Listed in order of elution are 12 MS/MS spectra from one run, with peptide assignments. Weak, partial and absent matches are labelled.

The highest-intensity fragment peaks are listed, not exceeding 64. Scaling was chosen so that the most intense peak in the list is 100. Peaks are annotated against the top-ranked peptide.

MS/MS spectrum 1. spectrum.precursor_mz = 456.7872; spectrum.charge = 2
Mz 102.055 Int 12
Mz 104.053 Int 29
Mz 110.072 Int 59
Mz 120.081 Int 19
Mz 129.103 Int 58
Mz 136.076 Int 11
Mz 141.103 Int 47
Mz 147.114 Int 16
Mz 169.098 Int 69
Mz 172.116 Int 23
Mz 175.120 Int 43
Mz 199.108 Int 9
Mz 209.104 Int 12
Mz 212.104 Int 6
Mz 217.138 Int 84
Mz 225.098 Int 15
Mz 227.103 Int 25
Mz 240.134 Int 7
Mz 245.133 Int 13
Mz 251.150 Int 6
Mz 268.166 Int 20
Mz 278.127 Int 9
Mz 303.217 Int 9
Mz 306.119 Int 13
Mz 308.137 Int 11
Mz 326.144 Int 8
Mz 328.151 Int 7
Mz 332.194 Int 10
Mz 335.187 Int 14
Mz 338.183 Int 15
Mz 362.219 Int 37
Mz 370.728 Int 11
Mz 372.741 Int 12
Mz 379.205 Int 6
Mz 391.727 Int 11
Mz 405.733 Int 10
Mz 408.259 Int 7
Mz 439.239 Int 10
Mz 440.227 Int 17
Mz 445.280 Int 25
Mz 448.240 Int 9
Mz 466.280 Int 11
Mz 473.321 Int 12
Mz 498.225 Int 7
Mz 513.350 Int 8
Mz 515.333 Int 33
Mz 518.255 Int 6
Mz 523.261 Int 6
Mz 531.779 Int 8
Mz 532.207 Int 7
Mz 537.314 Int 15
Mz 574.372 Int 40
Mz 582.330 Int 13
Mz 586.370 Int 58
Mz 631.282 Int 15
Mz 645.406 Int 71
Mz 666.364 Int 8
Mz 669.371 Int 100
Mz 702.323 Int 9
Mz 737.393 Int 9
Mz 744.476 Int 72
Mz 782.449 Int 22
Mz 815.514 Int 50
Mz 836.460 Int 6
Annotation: 175.120 y1; 303.217 y2; 473.321 y4; 574.372 y5; 645.406 y6; 744.476 y7; 372.741 y7(2+); 815.514 y8; 408.259 y8(2+); 169.098 b2; 268.166 b3; 141.103 a2
Candidates, best first:
  PAVATGIKR [99%]
Molecular formula: C40H73N13O11; Intensity explained: 32%; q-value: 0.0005; Protein's organism: Acididesulfobacillus acetoxydans; Measured neutral mass: 911.560 Da

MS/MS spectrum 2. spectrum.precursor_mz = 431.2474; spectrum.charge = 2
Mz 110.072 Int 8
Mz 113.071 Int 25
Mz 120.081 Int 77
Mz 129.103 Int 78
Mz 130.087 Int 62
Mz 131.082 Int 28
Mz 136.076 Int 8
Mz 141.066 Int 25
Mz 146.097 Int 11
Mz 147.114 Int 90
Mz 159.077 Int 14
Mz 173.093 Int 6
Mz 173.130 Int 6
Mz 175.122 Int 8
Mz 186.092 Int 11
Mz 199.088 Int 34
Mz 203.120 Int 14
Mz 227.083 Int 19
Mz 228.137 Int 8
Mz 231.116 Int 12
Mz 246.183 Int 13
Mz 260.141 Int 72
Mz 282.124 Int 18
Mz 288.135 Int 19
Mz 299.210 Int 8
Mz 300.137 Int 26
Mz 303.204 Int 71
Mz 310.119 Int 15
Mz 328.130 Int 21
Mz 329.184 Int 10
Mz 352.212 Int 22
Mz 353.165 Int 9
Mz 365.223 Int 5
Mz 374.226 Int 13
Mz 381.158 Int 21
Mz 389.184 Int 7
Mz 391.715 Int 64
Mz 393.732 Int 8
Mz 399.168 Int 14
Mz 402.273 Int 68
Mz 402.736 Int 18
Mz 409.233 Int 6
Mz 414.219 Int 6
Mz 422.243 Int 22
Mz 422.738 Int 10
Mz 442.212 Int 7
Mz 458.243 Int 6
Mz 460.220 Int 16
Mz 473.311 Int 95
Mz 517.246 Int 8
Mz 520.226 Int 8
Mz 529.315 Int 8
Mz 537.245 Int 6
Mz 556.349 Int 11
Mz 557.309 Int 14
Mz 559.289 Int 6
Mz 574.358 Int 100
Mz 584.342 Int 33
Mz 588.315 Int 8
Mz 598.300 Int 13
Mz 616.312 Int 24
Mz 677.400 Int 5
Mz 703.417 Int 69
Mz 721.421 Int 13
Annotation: 147.114 y1; 246.183 y2; 303.204 y3; 402.273 y4; 473.311 y5; 556.349 y6; 703.417 y7; 352.212 y7(2+); 402.736 y8(2+); 159.077 b2; 389.184 b4; 460.220 b5; 559.289 b6; 616.312 b7; 129.103 y1-H2O; 130.087 y1-NH3; 393.732 y8-H2O(2+); 141.066 b2-H2O; 288.135 b3-H2O; 442.212 b5-H2O; 598.300 b7-H2O; 131.082 a2; 588.315 a7; 422.243 precursor-H2O(2+); 422.738 precursor-NH3(2+); 203.120 internal-FT[-18.0106]-CO; 228.137 internal-AVG; 231.116 internal-FT[-18.0106]; 120.081 immonium F
Candidates, best first:
  GTFT[-18.0106]AVGVK [60%]
  GT[-18.0106]FTAVGVK [10%]
Measured neutral mass: 860.480 Da

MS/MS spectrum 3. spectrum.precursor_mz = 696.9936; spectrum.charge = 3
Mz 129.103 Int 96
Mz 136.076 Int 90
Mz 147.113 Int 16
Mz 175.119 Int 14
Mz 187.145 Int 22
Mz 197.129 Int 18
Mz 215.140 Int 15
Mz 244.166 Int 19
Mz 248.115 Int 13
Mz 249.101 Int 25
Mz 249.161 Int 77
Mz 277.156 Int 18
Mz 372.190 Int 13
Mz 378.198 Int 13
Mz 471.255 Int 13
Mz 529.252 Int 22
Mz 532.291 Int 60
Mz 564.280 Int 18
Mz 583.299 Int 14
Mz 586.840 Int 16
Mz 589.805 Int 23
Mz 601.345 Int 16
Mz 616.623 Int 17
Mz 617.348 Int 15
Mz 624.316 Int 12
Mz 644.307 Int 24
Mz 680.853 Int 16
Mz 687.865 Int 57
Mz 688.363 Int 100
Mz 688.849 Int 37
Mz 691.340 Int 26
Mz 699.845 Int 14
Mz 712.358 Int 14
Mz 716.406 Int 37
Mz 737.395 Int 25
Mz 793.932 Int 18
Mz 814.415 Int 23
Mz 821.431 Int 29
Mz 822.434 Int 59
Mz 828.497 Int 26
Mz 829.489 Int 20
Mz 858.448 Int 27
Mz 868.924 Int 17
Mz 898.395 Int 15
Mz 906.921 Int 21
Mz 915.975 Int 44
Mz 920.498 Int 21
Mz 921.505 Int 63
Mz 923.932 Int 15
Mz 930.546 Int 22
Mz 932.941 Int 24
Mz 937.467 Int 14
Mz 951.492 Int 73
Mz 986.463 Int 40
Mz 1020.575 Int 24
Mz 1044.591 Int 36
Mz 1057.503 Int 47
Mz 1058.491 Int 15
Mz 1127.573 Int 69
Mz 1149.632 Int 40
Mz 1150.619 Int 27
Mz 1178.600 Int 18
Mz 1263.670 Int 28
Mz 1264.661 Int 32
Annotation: 147.113 y1; 378.198 y4; 644.307 y6; 814.415 y8; 986.463 y10; 1057.503 y11; 529.252 y11(2+); 699.845 y15(2+); 906.921 y19(2+); 277.156 b2; 129.103 y1-H2O; 691.340 y15-NH3(2+); 898.395 y19-NH3(2+); 249.161 a2; 136.076 immonium Y
Candidates, best first:
  YIDNANGNGLAGN[+0.9840]GLHESGSK [85%]
Molecular formula: C86H133N27O34; Intensity explained: 28%; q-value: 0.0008; Protein's organism: Acididesulfobacillus acetoxydans; Measured neutral mass: 2087.959 Da

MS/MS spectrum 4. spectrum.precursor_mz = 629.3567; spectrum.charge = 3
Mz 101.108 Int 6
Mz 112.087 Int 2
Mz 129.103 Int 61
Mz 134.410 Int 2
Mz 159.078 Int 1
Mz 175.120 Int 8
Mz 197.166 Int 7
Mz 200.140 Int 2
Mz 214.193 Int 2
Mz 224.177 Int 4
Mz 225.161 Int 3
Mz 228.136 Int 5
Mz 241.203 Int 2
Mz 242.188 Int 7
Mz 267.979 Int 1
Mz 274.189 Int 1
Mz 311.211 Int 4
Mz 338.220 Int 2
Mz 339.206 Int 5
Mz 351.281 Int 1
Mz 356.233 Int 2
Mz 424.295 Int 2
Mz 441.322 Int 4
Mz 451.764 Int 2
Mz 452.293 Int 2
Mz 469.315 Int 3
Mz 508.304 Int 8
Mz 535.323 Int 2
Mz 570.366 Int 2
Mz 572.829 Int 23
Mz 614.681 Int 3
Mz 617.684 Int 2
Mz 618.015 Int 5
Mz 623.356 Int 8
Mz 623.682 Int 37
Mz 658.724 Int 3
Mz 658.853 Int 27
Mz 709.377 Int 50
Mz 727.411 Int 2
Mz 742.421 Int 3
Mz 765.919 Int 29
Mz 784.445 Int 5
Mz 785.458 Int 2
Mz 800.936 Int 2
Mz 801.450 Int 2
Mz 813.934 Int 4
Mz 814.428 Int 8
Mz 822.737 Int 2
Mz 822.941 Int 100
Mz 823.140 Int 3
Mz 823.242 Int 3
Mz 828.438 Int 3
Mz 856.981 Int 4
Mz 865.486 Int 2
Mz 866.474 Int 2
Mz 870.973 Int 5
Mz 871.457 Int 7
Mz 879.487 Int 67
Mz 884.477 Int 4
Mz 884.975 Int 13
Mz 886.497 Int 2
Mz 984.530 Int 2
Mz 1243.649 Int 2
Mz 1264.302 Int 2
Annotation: -
Candidates, best first: unknown
Measured neutral mass: 1885.048 Da

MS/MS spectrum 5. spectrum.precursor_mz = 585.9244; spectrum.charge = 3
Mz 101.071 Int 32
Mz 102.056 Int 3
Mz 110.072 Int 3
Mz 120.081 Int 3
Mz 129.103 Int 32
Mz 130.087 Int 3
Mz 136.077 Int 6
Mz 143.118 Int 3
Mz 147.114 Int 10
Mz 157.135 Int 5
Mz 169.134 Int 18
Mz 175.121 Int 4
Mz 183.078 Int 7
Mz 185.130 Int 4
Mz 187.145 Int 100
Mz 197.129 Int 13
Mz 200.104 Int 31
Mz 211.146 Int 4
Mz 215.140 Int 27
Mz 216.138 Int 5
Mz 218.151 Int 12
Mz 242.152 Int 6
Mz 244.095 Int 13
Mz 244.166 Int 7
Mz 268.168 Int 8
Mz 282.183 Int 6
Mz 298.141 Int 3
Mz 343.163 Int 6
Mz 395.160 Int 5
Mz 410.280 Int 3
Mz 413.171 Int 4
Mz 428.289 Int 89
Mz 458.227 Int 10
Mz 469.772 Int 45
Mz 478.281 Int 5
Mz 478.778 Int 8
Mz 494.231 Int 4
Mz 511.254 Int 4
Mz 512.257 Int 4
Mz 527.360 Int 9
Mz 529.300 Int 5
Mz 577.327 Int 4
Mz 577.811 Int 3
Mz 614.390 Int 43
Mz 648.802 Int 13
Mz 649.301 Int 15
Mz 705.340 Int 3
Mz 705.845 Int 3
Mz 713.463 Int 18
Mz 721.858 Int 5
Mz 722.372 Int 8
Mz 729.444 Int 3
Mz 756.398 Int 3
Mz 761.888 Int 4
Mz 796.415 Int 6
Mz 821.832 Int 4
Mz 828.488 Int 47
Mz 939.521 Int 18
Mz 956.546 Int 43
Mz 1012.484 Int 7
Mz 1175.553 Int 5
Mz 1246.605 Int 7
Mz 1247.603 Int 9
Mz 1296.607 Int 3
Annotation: -
Candidates, best first: unassigned
Measured neutral mass: 1754.751 Da

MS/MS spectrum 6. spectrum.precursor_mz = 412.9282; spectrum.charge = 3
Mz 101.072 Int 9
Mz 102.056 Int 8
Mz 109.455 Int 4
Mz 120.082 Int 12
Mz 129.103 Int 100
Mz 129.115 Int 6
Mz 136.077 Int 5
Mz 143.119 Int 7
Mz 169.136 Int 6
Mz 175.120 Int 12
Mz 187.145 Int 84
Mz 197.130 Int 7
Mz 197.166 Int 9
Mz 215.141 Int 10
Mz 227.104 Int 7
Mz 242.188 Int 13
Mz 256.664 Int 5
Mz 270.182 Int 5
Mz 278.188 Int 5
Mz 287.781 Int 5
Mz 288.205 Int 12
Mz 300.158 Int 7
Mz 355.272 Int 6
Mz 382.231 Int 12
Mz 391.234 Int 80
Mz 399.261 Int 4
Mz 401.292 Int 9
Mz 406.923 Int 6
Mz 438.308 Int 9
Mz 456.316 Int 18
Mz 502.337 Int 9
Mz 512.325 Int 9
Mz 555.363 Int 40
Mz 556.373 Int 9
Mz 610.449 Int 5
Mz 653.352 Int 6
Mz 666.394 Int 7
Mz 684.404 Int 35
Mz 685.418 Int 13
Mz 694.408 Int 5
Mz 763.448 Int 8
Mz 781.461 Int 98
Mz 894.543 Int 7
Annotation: 175.120 y1; 288.205 y2; 401.292 y3; 555.363 y5; 278.188 y5(2+); 684.404 y6; 781.461 y7; 391.234 y7(2+); 894.543 y8; 215.141 b2; 456.316 b4; 666.394 y6-H2O; 763.448 y7-H2O; 382.231 y7-H2O(2+); 197.130 b2-H2O; 438.308 b4-H2O; 187.145 a2; 406.923 precursor-H2O(3+); 227.104 internal-PE; 242.188 internal-LK; 355.272 internal-LKI; 102.056 immonium E; 129.115 immonium R
Candidates, best first:
  TLKIPEAT[-18.0106]IIR [55%]
  TLKIPE[-18.0106]ATIIR [10%]
Measured neutral mass: 1235.763 Da

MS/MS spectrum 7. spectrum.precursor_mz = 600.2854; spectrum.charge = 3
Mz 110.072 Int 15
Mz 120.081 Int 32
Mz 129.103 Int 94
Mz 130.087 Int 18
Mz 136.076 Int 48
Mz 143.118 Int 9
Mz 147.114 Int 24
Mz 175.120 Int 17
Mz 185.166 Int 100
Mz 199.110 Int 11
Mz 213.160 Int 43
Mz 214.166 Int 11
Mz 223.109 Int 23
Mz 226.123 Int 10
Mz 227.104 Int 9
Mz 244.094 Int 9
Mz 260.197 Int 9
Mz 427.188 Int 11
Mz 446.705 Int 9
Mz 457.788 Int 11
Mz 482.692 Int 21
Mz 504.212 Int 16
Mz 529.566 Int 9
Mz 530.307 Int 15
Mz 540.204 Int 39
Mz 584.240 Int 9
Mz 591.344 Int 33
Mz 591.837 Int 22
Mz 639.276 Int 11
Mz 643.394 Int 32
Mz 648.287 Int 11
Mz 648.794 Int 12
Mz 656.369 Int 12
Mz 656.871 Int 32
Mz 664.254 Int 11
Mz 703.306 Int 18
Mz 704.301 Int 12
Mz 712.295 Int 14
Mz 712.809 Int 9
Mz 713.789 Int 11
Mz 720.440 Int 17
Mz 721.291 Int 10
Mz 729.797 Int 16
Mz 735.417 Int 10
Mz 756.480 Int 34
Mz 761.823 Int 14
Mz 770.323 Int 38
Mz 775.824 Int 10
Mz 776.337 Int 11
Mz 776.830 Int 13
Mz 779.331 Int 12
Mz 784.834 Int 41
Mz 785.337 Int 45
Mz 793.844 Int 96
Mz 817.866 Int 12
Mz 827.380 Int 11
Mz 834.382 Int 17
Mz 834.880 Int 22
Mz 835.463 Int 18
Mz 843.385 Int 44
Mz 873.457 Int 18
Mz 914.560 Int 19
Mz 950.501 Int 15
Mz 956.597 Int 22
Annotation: 147.114 y1; 260.197 y2; 720.440 y6; 835.463 y7; 648.287 y11(2+); 793.844 y13(2+); 529.566 y13(3+); 843.385 y14(2+); 213.160 b2; 770.323 b13(2+); 129.103 y1-H2O; 130.087 y1-NH3; 639.276 y11-H2O(2+); 703.306 y12-H2O(2+); 784.834 y13-H2O(2+); 785.337 y13-NH3(2+); 834.382 y14-H2O(2+); 834.880 y14-NH3(2+); 761.823 b13-NH3(2+); 817.866 b14-H2O(2+); 185.166 a2; 120.081 immonium F; 136.076 immonium Y; 648.794 y11(2+) iso1
Candidates, best first:
  LVYQGSYDDAFNKLK plus a calcium ion in place of two protons (+37.947 Da), site not determined [90%]
Protein's organism: Acididesulfobacillus acetoxydans; Measured neutral mass: 1797.834 Da

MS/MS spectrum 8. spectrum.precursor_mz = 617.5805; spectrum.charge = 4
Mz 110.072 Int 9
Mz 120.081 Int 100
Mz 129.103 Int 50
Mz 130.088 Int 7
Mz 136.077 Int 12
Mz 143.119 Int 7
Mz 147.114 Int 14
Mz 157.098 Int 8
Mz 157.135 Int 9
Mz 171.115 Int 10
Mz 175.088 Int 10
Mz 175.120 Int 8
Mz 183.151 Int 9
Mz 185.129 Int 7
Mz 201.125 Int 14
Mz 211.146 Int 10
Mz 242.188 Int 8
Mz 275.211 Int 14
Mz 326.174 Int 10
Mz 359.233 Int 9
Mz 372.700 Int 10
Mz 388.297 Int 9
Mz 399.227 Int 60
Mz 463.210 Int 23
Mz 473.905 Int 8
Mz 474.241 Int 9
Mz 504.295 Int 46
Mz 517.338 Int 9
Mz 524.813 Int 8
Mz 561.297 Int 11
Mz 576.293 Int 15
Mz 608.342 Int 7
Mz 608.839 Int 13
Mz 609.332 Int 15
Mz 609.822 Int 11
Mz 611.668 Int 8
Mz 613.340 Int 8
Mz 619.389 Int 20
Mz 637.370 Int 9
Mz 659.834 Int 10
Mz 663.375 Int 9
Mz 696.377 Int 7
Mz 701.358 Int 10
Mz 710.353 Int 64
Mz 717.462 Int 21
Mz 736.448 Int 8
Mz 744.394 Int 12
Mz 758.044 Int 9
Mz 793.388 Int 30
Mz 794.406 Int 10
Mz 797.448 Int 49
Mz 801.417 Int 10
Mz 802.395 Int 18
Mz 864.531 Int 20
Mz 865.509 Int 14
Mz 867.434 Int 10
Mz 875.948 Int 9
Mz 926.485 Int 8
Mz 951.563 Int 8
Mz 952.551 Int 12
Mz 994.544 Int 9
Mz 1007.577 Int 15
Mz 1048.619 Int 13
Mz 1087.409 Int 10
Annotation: 147.114 y1; 275.211 y2; 388.297 y3; 517.338 y4; 717.462 y6; 359.233 y6(2+); 864.531 y7; 951.563 y8; 1048.619 y9; 524.813 y9(2+); 797.448 b7; 399.227 b7(2+); 926.485 b8; 710.353 b12(2+); 473.905 b12(3+); 802.395 b14(2+); 875.948 b15(2+); 129.103 y1-H2O; 130.088 y1-NH3; 701.358 b12-H2O(2+); 793.388 b14-H2O(2+); 867.434 b15-NH3(2+); 171.115 a2; 201.125 internal-VT; 242.188 internal-KL; 110.072 immonium H; 120.081 immonium F; 474.241 b12(3+) iso1
Candidates, best first:
  TPKLDELEHGPW[+15.9949]PSFVTEIKK [55%]
  TPKLDELEH[+15.9949]GPWPSFVTEIKK [15%]
Measured neutral mass: 2466.293 Da

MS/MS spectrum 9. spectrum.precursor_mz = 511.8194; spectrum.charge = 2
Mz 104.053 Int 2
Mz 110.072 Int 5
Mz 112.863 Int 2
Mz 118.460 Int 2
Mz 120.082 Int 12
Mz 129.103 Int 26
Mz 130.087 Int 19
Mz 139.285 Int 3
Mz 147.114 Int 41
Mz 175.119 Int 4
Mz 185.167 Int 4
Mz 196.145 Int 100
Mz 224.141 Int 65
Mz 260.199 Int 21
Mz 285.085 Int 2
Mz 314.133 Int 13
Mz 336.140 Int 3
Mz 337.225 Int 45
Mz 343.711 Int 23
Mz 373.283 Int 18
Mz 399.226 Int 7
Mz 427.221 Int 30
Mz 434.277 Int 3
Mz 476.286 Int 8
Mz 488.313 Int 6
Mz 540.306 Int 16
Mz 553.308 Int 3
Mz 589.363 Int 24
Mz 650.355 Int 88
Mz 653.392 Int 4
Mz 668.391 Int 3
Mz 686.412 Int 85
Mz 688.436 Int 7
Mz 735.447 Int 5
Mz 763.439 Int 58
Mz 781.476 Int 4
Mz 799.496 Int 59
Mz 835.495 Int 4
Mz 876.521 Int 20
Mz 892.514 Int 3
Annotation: -
Candidates, best first: none found
Measured neutral mass: 1021.624 Da

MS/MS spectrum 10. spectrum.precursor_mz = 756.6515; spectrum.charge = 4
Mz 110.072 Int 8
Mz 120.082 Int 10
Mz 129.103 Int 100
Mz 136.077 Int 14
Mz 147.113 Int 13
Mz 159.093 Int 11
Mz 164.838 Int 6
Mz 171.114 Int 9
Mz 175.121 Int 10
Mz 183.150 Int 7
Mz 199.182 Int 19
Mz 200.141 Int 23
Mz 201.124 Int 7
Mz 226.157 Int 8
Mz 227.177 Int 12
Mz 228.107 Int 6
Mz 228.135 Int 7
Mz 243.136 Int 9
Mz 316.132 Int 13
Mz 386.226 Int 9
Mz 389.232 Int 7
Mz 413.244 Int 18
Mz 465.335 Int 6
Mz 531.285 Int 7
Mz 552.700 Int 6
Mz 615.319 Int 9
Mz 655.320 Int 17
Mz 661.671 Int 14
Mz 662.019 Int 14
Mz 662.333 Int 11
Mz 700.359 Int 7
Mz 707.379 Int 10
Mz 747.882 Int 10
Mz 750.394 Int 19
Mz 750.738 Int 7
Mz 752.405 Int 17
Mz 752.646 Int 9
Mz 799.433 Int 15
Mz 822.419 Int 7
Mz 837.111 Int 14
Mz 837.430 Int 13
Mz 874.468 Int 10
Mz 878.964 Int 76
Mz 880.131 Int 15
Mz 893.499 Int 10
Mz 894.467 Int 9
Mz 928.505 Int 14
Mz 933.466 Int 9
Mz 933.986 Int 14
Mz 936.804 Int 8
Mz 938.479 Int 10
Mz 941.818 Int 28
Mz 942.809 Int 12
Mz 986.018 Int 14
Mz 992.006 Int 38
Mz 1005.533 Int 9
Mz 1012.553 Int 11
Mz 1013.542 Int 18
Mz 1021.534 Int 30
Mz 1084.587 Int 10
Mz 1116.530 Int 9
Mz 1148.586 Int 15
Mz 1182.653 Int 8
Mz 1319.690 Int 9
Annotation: 147.113 y1; 531.285 y5; 1116.530 y10; 615.319 y11(2+); 700.359 y13(2+); 992.006 y18(2+); 661.671 y18(3+); 1148.586 y21(2+); 941.818 y25(3+); 200.141 b2; 386.226 b3; 129.103 y1-H2O; 159.093 immonium W
Candidates, best first:
  AKWELVEALPKDGWAVLNAEDRPSAEK at M+1 [90%]
Molecular formula: C136H212N36O42; Intensity explained: 31%; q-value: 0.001; Protein's organism: Acididesulfobacillus acetoxydans; Measured neutral mass: 3022.577 Da (M+1 peak)

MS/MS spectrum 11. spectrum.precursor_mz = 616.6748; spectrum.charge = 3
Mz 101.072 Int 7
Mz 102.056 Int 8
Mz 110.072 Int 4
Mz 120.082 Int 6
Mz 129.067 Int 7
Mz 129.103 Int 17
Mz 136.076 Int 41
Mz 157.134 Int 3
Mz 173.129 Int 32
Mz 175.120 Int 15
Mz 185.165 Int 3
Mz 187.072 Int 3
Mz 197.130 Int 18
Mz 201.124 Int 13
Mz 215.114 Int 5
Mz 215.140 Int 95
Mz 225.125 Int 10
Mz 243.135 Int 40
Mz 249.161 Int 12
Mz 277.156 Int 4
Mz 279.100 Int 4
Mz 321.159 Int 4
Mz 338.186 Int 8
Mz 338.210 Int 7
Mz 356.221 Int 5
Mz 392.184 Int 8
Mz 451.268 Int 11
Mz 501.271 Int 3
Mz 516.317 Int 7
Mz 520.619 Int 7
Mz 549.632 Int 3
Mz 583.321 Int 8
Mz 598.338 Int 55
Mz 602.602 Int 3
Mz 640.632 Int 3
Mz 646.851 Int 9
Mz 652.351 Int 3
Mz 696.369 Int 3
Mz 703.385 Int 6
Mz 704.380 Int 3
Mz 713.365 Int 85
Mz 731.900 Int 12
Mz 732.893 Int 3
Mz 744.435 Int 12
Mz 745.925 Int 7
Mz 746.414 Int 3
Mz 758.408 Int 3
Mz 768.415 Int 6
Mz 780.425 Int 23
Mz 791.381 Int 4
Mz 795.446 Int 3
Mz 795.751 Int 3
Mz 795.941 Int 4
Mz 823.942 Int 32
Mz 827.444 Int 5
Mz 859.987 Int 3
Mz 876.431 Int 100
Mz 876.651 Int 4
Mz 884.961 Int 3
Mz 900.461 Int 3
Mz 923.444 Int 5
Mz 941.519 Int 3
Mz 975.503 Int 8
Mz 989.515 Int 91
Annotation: 175.120 y1; 646.851 y11(2+); 703.385 y12(2+); 731.900 y13(2+); 780.425 y14(2+); 520.619 y14(3+); 823.942 y15(2+); 549.632 y15(3+); 201.124 b2; 356.221 y6-H2O(2+); 173.129 a2; 102.056 immonium E; 120.082 immonium F
Candidates, best first:
  TVSPGLFEVMGVLGRER at M+1 [90%]
Molecular formula: C81H135N23O24S; Intensity explained: 18%; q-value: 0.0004; Protein's organism: Acididesulfobacillus acetoxydans; Measured neutral mass: 1847.003 Da (M+1 peak)

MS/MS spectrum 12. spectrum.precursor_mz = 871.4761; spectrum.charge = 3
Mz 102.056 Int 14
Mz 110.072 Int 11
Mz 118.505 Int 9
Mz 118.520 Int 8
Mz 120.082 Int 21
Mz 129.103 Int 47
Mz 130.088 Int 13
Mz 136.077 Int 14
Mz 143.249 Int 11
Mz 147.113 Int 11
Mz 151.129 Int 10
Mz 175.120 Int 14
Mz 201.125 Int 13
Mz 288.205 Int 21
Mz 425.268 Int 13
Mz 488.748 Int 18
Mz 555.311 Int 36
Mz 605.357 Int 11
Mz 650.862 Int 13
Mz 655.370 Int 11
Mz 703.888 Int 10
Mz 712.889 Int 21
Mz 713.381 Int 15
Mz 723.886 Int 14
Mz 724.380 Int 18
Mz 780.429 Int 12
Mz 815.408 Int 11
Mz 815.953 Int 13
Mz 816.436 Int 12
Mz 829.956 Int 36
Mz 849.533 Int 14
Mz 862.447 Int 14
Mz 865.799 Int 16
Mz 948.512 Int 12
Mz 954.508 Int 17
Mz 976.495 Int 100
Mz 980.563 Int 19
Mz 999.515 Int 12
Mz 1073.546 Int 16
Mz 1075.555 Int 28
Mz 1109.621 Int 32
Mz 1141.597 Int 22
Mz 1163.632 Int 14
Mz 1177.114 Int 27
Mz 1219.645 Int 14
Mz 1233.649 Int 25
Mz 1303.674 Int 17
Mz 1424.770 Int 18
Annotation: 147.113 y1; 976.495 y8; 488.748 y8(2+); 1075.555 y9; 1303.674 y11; 849.533 b8; 425.268 b8(2+); 980.563 b9; 1109.621 b10; 555.311 b10(2+); 655.370 b12(2+); 1424.770 b13; 712.889 b13(2+); 1141.597 b20(2+); 1177.114 b21(2+); 1233.649 b22(2+); 129.103 y1-H2O; 130.088 y1-NH3; 703.888 b13-H2O(2+); 865.799 precursor-NH3(3+); 201.125 internal-VT; 102.056 immonium E
Candidates, best first:
  VVNRPVIAMEVTDIVPPWNEAIK, carrying a sodium ion in place of a proton (+21.982 Da) at an undetermined site [40%]
Measured neutral mass: 2611.406 Da

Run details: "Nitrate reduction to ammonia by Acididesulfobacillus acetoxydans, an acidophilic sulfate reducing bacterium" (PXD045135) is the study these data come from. The sample comes from Acididesulfobacillus acetoxydans. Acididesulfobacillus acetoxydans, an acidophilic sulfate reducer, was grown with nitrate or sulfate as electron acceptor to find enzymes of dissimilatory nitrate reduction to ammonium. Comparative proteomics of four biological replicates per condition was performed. Experimental condition: strain: DSM 29876; material: cells; medium: anoxic basal medium with glycerol and yeast extract; time: mid-exponential phase; treatment: nitrate as electron acceptor (20 mM nitrate). The digest was prepared with trypsin. The fragmentation method was HCD, and the measurements were made on Orbitrap Exploris 480.